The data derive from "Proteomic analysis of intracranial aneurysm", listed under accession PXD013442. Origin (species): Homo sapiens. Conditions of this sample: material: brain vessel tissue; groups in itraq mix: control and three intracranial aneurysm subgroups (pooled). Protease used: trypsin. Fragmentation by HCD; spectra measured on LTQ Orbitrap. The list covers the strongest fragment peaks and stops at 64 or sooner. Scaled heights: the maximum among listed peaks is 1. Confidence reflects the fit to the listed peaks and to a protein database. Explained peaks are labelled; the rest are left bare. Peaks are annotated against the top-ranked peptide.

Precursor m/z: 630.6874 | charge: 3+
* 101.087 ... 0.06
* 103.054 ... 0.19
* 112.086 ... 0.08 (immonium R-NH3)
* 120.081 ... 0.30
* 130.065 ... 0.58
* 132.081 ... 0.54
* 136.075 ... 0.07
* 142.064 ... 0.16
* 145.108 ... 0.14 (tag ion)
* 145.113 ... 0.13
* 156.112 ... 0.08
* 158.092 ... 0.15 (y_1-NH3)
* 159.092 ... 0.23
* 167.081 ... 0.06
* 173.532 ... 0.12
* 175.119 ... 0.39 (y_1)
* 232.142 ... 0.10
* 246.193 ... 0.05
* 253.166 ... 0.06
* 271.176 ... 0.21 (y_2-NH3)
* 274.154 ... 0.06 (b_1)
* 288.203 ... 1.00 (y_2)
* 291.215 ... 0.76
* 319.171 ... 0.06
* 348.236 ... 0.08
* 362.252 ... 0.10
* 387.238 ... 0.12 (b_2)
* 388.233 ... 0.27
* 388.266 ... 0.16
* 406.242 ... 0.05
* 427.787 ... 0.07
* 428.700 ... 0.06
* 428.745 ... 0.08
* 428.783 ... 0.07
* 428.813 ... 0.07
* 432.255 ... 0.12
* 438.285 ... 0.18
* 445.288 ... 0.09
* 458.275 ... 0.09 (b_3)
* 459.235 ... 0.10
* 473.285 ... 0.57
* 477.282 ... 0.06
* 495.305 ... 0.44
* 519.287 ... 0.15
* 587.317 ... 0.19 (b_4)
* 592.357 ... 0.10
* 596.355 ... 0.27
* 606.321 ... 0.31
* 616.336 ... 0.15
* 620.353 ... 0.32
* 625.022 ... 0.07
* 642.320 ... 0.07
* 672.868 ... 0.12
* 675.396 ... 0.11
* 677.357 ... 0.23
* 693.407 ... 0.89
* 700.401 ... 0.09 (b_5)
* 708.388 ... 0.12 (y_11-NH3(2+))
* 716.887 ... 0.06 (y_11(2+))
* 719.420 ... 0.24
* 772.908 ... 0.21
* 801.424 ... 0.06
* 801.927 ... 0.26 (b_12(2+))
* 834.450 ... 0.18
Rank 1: [+144.1021]-ELAELSAELDK[+144.1021]DLR
Posterior probability: 99%
Elemental formula: C76[13C]6H140N20[15N]2O28 | Theoretical neutral mass: 1889.0349 Da | Share of listed intensity explained: 24% | Cleavages seen: 7 of 13 | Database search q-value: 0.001 | Neutral mass: 1889.040 Da